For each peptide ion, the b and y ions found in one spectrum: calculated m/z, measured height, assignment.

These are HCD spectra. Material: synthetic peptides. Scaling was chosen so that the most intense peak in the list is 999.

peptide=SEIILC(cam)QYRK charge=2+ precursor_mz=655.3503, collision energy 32
147.113 23 y1
217.082 813 b2
303.214 51 y2
330.166 710 b3
377.687 35 y5^2
434.229 120 y6^2
443.250 160 b4
466.277 63 y3
490.771 168 y7^2
547.313 222 y8^2
556.334 23 b5
594.336 135 y4
611.834 24 y9^2
716.365 4 b6
754.366 637 y5
867.451 999 y6
980.535 603 y7
1093.619 195 y8
1163.588 17 b9
1222.661 5 y9

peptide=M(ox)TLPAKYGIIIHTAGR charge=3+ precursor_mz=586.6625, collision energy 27
175.119 121 y1
249.090 275 b2
271.146 130 y5^2
303.178 44 y3
327.688 69 y6^2
362.174 140 b3
384.230 41 y7^2
404.225 199 y4
496.268 49 b9^2
541.284 289 y5
550.814 63 y10^2
552.810 51 b10^2
614.862 37 y11^2
650.380 72 y12^2
654.368 184 y6
677.881 47 b12^2
698.907 999 y13^2
755.449 130 y14^2
767.452 63 y7
792.434 28 b15^2
805.972 43 y15^2
821.423 30 b7
878.444 52 b8
937.558 65 y9
991.528 96 b9
1100.621 59 y10
1104.612 75 b10
1217.696 21 b11

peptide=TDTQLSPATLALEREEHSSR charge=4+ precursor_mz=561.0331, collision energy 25
217.082 331 b2
308.146 24 y5^2
318.130 64 b3
405.202 34 y10^3
442.897 81 y11^3
446.188 90 b4
450.718 31 y7^2
476.579 112 y12^3
515.239 91 y8^2
532.609 931 y14^3
559.272 138 b5
561.620 999 y15^3
571.781 309 y9^2
599.315 175 y16^3
607.300 581 y10^2
615.284 27 y5
642.001 62 y17^3
646.304 38 b6
663.842 273 y11^2
675.684 157 y18^3
714.365 309 y12^2
749.884 213 y13^2
798.410 665 y14^2
841.926 328 y15^2
898.469 346 y16^2
915.442 39 b9

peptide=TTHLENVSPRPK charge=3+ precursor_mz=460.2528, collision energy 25
147.113 35 y1
203.103 66 b2
244.166 13 y2
249.163 73 y4^2
292.679 135 y5^2
340.162 83 b3
342.214 44 y6^2
348.669 94 b6^2
398.203 137 b7^2
399.235 18 y7^2
400.267 12 y3
441.719 152 b8^2
453.246 32 b4
463.756 31 y8^2
497.319 999 y4
520.298 111 y9^2
568.296 28 b10^2
582.288 75 b5
584.352 521 y5
588.828 355 y10^2
616.823 10 b11^2
639.352 32 y11^2
683.420 26 y6
696.331 415 b6
795.400 200 b7
926.505 12 y8

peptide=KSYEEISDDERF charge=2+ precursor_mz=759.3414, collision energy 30
166.086 53 y1
216.134 183 b2
322.187 134 y2
379.198 103 b3
441.204 11 y7^2
451.230 999 y3
508.240 91 b4
566.257 290 y4
637.283 138 b5
676.802 76 b11^2
681.284 101 y5
768.316 631 y6
837.399 30 b7
881.400 410 y7
952.426 58 b8
1010.443 383 y8
1067.453 191 b9
1139.485 281 y9
1196.495 17 b10
1302.548 260 y10
1389.580 268 y11

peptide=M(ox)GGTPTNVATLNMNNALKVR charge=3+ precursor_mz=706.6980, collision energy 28
175.119 50 y1
205.064 202 b2
262.086 86 b3
274.187 48 y2
363.133 212 b4
402.282 44 y3
407.748 8 y7^2
473.269 10 y8^2
515.366 16 y4
530.290 42 y9^2
586.404 17 y5
586.832 46 y10^2
637.356 54 y11^2
672.874 140 y12^2
675.277 34 b7
700.446 31 y6
722.409 54 y13^2
779.430 89 y14^2
814.489 82 y7
829.954 69 y15^2
845.382 10 b9
878.480 999 y16^2
929.004 126 y17^2
945.530 80 y8
957.515 86 y18^2
986.026 98 y19^2
1059.573 153 y9
1172.657 52 y10
1273.704 80 y11
1344.742 68 y12